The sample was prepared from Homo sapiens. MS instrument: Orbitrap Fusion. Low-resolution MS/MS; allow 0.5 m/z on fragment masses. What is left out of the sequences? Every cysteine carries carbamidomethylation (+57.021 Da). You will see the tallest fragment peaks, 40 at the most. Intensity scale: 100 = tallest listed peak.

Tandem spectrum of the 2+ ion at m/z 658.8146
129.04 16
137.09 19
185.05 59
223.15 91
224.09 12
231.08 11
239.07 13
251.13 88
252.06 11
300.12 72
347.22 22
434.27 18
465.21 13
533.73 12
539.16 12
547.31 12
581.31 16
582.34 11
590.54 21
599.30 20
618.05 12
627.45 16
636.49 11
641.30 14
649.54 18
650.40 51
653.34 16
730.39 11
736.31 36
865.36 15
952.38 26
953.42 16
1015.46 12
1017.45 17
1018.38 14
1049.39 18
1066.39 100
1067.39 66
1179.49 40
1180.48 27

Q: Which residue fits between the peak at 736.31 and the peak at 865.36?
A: The separation is 129.05, consistent with glutamate (E) at residue mass 129.04.

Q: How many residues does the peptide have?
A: 11 amino acid residues.

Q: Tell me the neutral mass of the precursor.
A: Evaluating 2 × (m/z − 1.00728) gives 1315.615 Da.

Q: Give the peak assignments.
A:
- y1 +R(+10), 185.05
- y2 +D, 300.12
- y5 +ALD, 599.30
- y6 +H, 736.31
- y7 +E, 865.36
- y8 +S, 952.38
- y9 +N, 1066.39
- y9^2, 533.73
- y10 +L, 1179.49
- y10^2, 590.54
- b2 +HL, 251.13
- b9, 1017.45
- y9-17, 1049.39
- b3-18, 347.22
- b4-18, 434.27
- a2, 223.15
- y8 13C, 953.42
- b9 13C, 1018.38
- y9 13C, 1067.39
- y10 13C, 1180.48

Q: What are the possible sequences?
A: HLNSEHALDDR(+10) (almost certain, 99%)

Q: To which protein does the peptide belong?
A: Forkhead box protein P1 (FOXP1, Q9H334), residues 326 to 336.

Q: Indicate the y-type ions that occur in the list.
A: y1, y2, y5, y6, y7, y8, y9 and y10.